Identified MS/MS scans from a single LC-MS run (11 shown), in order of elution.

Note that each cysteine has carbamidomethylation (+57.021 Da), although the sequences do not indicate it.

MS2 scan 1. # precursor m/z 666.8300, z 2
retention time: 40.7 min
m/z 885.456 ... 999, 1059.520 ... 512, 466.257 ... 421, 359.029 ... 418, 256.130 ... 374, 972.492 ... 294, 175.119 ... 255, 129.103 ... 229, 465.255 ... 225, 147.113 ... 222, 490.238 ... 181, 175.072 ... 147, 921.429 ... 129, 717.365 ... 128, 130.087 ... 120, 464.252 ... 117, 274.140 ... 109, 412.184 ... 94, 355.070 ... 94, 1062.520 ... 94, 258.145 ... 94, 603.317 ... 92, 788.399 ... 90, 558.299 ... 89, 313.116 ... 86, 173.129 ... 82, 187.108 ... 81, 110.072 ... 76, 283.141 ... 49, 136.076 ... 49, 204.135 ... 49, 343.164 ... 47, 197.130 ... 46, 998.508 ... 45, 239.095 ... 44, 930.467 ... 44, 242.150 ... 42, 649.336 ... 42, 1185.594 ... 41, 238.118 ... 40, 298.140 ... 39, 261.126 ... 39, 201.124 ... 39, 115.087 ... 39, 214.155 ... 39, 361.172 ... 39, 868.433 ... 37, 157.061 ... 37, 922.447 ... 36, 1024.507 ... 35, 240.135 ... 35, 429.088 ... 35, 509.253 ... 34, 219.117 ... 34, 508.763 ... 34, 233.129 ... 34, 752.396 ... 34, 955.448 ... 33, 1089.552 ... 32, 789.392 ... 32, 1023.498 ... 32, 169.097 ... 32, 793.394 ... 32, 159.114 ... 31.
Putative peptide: SSVSSPANINNSR (very strong)
Molecular formula: C52H89N19O22
What each peak is:
* 175.119 = y1
* 490.238 = y4
* 603.317 = y5
* 717.365 = y6
* 788.399 = y7
* 885.456 = y8
* 972.492 = y9
* 1059.520 = y10
* 175.072 = b2
* 274.140 = b3
* 361.172 = b4
* 868.433 = y8-17
* 157.061 = b2-18
* 256.130 = b3-18
* 343.164 = b4-18
* 159.114 = internal SV-28
* 169.097 = internal PA
* 187.108 = internal SV
* 283.141 = internal PAN

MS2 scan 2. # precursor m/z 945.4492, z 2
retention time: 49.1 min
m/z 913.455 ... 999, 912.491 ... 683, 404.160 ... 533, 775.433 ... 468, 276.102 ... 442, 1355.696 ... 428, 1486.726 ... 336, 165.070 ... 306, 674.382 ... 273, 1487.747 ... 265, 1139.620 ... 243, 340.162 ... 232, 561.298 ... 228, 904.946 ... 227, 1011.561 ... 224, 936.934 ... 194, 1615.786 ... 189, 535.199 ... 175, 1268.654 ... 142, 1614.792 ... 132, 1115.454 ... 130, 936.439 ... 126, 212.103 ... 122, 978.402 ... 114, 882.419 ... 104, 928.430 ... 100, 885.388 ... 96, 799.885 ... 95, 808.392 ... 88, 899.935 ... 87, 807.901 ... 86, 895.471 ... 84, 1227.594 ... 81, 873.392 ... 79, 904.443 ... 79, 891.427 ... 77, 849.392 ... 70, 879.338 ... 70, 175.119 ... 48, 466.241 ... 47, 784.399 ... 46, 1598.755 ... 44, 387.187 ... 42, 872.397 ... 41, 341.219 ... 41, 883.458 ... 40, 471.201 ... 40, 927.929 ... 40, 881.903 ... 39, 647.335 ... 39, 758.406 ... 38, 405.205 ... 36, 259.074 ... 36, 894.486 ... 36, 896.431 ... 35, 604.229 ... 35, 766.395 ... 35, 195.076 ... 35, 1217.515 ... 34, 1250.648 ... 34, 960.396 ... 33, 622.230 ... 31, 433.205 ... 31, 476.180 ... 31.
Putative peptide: M(+15.99)QQMSEQVHTLREEK (very strong)
Molecular formula: C76H128N24O28S2
What each peak is:
* 561.298 = y4
* 674.382 = y5
* 775.433 = y6
* 912.491 = y7
* 1011.561 = y8
* 1139.620 = y9
* 1268.654 = y10
* 1355.696 = y11
* 1486.726 = y12
* 1614.792 = y13
* 807.901 = y13^2+
* 276.102 = b2
* 404.160 = b3
* 535.199 = b4
* 622.230 = b5
* 879.338 = b7
* 978.402 = b8
* 1115.454 = b9
* 872.397 = b14^2+
* 387.187 = y3-18
* 758.406 = y6-17
* 894.486 = y7-18
* 895.471 = y7-17
* 1250.648 = y10-18
* 212.103 = b2-64
* 259.074 = b2-17
* 340.162 = b3-64
* 471.201 = b4-64
* 604.229 = b5-18
* 960.396 = b8-18
* 936.439 = parent-18^2+
* 936.934 = parent-17^2+
* 466.241 = internal QVHT
* 476.180 = internal QMSE
* 1615.786 = y13 13C

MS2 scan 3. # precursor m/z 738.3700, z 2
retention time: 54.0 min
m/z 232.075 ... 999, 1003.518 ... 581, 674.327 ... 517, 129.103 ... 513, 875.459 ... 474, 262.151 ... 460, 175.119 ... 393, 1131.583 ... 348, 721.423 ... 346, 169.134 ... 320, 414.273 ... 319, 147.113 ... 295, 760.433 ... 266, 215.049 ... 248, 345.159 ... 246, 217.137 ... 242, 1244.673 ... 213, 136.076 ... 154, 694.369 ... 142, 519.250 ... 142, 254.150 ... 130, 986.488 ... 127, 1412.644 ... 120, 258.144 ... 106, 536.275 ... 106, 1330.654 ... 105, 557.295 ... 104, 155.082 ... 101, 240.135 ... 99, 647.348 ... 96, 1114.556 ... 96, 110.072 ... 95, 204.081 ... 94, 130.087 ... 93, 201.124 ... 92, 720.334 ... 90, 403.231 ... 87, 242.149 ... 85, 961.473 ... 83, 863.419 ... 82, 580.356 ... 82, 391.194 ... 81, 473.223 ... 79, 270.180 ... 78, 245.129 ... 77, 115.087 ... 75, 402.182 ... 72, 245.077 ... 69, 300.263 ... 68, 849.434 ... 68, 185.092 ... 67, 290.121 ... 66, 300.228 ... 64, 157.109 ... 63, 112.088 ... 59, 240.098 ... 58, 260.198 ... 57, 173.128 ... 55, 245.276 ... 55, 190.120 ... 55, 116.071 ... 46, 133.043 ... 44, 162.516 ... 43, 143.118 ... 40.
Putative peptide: ACLQQDLKQESR (very strong)
Molecular formula: C59H102N20O22S
What each peak is:
* 175.119 = y1
* 262.151 = y2
* 391.194 = y3
* 519.250 = y4
* 647.348 = y5
* 760.433 = y6
* 875.459 = y7
* 1003.518 = y8
* 1131.583 = y9
* 1244.673 = y10
* 232.075 = b2
* 345.159 = b3
* 473.223 = b4
* 157.109 = y1-18
* 986.488 = y8-17
* 1114.556 = y9-17
* 204.081 = a2
* 242.149 = internal LQ
* 402.182 = internal CLQ
* 112.088 = R-17 immonium
* 133.043 = C(cam) immonium

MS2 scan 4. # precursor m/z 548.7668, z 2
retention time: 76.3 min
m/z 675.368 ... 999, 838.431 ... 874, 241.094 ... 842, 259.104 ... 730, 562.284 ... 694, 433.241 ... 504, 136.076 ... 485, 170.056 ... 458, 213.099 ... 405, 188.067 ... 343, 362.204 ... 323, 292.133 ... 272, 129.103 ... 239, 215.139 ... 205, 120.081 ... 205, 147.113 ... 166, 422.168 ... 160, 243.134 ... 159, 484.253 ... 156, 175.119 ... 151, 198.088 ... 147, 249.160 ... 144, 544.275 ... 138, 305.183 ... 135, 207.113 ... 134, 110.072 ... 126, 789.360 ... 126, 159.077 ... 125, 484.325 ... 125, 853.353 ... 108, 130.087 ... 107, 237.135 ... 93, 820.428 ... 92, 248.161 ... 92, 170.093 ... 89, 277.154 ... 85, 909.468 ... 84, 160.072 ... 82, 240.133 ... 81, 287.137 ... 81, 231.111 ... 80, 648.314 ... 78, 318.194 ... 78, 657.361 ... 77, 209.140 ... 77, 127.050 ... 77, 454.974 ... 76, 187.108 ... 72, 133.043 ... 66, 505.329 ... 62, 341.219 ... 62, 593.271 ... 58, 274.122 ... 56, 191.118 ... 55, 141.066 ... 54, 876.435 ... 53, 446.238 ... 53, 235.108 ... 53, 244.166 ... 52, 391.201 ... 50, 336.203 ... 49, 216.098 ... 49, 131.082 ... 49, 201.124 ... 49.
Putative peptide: (+43.01)-GSAYLEAGGTK (very strong)
Molecular formula: C46H73N13O18
What each peak is:
* 147.113 = y1
* 248.161 = y2
* 305.183 = y3
* 362.204 = y4
* 433.241 = y5
* 562.284 = y6
* 675.368 = y7
* 838.431 = y8
* 909.468 = y9
* 188.067 = b2
* 259.104 = b3
* 422.168 = b4
* 129.103 = y1-18
* 130.087 = y1-17
* 544.275 = y6-18
* 657.361 = y7-18
* 820.428 = y8-18
* 170.056 = b2-18
* 241.094 = b3-18
* 160.072 = a2
* 231.111 = a3
* 131.082 = internal SA-28
* 141.066 = internal SA-18
* 159.077 = internal SA
* 198.088 = internal GGT-18
* 207.113 = internal AY-28
* 215.139 = internal LE-28
* 216.098 = internal GGT
* 235.108 = internal AY
* 243.134 = internal LE
* 249.160 = internal YL-28
* 277.154 = internal YL
* 287.137 = internal AGGT
* 136.076 = Y immonium

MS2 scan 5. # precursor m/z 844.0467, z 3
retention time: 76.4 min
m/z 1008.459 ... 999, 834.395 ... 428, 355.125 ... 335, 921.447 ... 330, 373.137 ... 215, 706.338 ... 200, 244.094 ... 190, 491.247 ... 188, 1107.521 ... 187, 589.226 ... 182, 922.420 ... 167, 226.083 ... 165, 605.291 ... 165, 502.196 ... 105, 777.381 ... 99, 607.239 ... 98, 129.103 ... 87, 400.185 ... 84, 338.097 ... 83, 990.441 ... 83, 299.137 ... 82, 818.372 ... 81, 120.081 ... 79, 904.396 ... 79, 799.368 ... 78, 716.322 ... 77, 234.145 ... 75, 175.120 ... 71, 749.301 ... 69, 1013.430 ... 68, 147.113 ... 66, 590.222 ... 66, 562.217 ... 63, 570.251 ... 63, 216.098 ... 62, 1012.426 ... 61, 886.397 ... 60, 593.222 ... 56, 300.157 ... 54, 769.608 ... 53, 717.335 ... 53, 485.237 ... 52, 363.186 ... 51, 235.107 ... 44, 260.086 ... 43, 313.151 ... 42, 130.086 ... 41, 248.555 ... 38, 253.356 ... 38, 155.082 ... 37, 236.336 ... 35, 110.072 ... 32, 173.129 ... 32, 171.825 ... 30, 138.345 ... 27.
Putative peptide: ENEFSPTNSTSQTVSSGATNGAESK (very strong)
Molecular formula: C101H160N30O46
What each peak is:
* 147.113 = y1
* 234.145 = y2
* 363.186 = y3
* 491.247 = y5
* 605.291 = y6
* 706.338 = y7
* 777.381 = y8
* 834.395 = y9
* 1008.459 = y11
* 1107.521 = y12
* 244.094 = b2
* 373.137 = b3
* 607.239 = b5
* 129.103 = y1-18
* 130.086 = y1-17
* 904.396 = y10-17
* 990.441 = y11-18
* 226.083 = b2-18
* 355.125 = b3-18
* 502.196 = b4-18
* 589.226 = b5-18
* 216.098 = a2
* 235.107 = internal FS
* 313.151 = internal PTN
* 400.185 = internal SPTN
* 120.081 = F immonium

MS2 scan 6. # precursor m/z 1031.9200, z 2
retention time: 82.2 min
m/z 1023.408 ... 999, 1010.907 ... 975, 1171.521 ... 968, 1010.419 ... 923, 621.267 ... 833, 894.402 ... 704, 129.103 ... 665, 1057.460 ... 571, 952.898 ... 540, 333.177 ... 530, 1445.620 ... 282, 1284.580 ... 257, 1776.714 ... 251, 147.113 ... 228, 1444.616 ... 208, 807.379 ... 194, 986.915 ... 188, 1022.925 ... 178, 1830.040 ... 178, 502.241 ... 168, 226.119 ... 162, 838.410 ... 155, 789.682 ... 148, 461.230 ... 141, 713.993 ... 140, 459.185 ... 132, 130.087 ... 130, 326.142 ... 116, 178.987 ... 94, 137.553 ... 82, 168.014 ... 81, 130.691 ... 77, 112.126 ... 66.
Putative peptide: (+43.01)-DKGDCCINYSSVCQGEK (very strong)
Molecular formula: C80H127N25O33S3
What each peak is:
* 147.113 = y1
* 333.177 = y3
* 461.230 = y4
* 621.267 = y5
* 807.379 = y7
* 894.402 = y8
* 1057.460 = y9
* 1171.521 = y10
* 1284.580 = y11
* 1444.616 = y12
* 1776.714 = y15
* 952.898 = y16^2+
* 459.185 = b4
* 129.103 = y1-18
* 130.087 = y1-17
* 326.142 = b3-18
* 1022.925 = parent-18^2+
* 1023.408 = parent-17^2+
* 1445.620 = y12 13C

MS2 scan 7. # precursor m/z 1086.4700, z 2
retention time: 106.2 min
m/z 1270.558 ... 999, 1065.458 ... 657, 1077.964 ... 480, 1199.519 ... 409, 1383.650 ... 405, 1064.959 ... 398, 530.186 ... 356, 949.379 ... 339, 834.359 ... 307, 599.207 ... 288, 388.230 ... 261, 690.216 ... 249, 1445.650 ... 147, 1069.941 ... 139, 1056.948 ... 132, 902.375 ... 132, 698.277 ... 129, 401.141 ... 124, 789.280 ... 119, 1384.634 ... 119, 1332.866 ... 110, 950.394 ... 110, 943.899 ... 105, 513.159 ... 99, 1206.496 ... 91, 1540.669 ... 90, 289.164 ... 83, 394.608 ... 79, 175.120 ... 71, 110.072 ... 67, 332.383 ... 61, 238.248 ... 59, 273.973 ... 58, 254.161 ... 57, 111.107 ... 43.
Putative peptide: (+43.01)-NQDECVIALHDCNGDVNR (very strong)
Molecular formula: C84H134N30O34S2
What each peak is:
* 175.120 = y1
* 289.164 = y2
* 388.230 = y3
* 834.359 = y7
* 949.379 = y8
* 1199.519 = y10
* 1270.558 = y11
* 1383.650 = y12
* 943.899 = y16^2+
* 401.141 = b3
* 530.186 = b4
* 690.216 = b5
* 789.280 = b6
* 902.375 = b7
* 513.159 = b4-17
* 1077.964 = parent-17^2+
* 110.072 = H immonium

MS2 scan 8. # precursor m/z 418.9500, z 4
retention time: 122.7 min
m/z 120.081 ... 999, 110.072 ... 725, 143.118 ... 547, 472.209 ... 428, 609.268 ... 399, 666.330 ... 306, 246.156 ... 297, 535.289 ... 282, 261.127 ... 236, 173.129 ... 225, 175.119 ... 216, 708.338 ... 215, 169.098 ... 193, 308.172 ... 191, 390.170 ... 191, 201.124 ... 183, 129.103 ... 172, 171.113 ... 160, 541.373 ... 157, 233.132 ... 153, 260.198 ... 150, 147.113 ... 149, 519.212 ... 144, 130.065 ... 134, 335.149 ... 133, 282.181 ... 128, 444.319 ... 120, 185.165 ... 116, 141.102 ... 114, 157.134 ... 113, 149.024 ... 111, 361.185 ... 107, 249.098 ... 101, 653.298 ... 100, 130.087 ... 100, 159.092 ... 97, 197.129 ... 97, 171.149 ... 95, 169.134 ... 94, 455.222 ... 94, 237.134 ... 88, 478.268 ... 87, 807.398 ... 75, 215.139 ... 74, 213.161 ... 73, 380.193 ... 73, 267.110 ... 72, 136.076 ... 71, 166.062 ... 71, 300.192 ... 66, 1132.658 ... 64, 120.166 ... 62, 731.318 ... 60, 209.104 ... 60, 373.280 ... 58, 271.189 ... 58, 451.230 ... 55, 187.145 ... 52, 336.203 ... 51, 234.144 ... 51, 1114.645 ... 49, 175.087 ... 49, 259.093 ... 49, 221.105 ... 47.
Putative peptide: M(+15.99)LEEFSLVVHHCR (strong)
Molecular formula: C72H113N21O21S2
What each peak is:
* 175.119 = y1
* 335.149 = y2
* 472.209 = y3
* 609.268 = y4
* 708.338 = y5
* 807.398 = y6
* 261.127 = b2
* 390.170 = b3
* 519.212 = b4
* 197.129 = b2-64
* 233.132 = a2
* 282.181 = internal SLV-18
* 300.192 = internal SLV
* 336.203 = internal VVH
* 110.072 = H immonium
* 120.081 = F immonium

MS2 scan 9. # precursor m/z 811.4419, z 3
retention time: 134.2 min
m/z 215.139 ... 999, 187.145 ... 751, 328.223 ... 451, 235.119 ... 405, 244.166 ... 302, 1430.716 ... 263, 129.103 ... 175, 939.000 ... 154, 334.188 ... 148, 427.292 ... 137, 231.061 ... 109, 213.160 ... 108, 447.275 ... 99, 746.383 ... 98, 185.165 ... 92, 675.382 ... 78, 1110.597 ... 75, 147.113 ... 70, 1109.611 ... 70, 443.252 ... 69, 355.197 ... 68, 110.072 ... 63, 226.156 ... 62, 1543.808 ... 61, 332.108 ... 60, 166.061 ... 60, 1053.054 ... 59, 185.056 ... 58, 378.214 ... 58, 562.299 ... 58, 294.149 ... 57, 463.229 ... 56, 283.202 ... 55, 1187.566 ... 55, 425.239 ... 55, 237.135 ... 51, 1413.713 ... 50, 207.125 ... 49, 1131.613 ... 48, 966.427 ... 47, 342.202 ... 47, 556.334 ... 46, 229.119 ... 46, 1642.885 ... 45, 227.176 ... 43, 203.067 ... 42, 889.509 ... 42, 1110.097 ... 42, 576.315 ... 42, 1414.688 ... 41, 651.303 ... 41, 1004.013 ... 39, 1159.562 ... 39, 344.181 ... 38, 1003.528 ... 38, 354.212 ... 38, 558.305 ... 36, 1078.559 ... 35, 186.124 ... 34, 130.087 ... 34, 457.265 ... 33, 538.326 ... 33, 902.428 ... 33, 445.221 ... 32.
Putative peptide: TLIVEPHVIPNRGPYPYNQPK (very strong)
Molecular formula: C113H174N30O30
What each peak is:
* 147.113 = y1
* 244.166 = y2
* 746.383 = y6
* 1430.716 = y12
* 1543.808 = y13
* 1642.885 = y14
* 939.000 = y16^2+
* 1003.528 = y17^2+
* 1053.054 = y18^2+
* 215.139 = b2
* 328.223 = b3
* 427.292 = b4
* 556.334 = b5
* 889.509 = b8
* 129.103 = y1-18
* 130.087 = y1-17
* 226.156 = y2-18
* 354.212 = y3-18
* 355.197 = y3-17
* 538.326 = b5-18
* 187.145 = a2
* 185.165 = internal IV-28
* 207.125 = internal PH-28
* 213.160 = internal IV
* 227.176 = internal LI
* 229.119 = internal VE
* 235.119 = internal PH
* 237.135 = internal HV
* 334.188 = internal PHV
* 342.202 = internal IVE
* 447.275 = internal PHVI
* 463.229 = internal VEPH
* 110.072 = H immonium

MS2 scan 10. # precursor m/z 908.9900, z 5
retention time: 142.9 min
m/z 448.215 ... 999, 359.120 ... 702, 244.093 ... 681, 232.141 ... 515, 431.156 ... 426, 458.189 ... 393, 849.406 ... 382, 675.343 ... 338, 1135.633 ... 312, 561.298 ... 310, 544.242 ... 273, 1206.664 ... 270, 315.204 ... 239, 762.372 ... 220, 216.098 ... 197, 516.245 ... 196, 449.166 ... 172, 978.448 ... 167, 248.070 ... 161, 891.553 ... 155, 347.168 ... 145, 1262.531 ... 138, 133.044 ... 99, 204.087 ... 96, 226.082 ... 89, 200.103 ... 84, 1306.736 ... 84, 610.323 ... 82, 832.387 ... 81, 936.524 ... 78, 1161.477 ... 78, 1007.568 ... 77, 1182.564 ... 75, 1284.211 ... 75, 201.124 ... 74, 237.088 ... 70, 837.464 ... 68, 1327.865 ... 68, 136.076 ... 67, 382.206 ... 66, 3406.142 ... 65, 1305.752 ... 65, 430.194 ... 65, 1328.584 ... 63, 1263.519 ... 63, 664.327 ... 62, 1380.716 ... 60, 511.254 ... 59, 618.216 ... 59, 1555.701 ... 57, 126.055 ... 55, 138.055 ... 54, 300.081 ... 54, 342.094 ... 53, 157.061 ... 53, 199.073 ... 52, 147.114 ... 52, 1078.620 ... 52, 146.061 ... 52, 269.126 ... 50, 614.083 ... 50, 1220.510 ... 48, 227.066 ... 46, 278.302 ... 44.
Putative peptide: NEDVCSCSTDTSEVPRWPENKEDHLVYADEESSNITDGR (strong)
Molecular formula: C185H282N54O76S2
What each peak is:
* 232.141 = y2
* 347.168 = y3
* 448.215 = y4
* 561.298 = y5
* 675.343 = y6
* 762.372 = y7
* 849.406 = y8
* 978.448 = y9
* 1555.701 = y14
* 244.093 = b2
* 359.120 = b3
* 458.189 = b4
* 618.216 = b5
* 832.387 = y8-17
* 226.082 = b2-18
* 227.066 = b2-17
* 342.094 = b3-17
* 216.098 = a2
* 430.194 = a4
* 248.070 = internal CS
* 133.044 = C(cam) immonium
* 136.076 = Y immonium

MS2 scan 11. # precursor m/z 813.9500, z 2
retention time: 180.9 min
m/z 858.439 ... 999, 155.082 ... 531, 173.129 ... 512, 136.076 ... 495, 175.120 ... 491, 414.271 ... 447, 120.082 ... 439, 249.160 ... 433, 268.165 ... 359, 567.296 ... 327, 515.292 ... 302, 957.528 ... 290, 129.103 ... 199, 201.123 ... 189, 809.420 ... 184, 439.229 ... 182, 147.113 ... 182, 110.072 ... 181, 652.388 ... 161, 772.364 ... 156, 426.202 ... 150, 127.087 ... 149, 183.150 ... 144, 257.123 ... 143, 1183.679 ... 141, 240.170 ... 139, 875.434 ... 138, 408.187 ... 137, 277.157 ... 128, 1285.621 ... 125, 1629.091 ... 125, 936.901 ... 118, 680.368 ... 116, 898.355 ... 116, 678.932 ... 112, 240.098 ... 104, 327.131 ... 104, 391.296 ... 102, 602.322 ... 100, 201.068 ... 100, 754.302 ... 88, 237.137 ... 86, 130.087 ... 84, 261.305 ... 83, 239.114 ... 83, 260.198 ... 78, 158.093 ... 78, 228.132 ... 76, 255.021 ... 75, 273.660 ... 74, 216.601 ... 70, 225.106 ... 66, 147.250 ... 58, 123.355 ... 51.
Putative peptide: QQSVLLVPMDTPGIK picked at isotope +1 (strong)
Molecular formula: C72H124N18O22S
What each peak is:
* 147.113 = y1
* 260.198 = y2
* 414.271 = y4
* 858.439 = y8
* 1183.679 = y11
* 257.123 = b2
* 129.103 = y1-18
* 130.087 = y1-17
* 239.114 = b2-18
* 240.098 = b2-17
* 327.131 = b3-17
* 426.202 = b4-17
* 268.165 = internal PGI

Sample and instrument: The sample comes from Homo sapiens. Recorded for this sample: strain: HEK293T; material: cells; method: Q Exactive, data-dependent MS/MS. Protease: trypsin. The peptide ions were fragmented by HCD.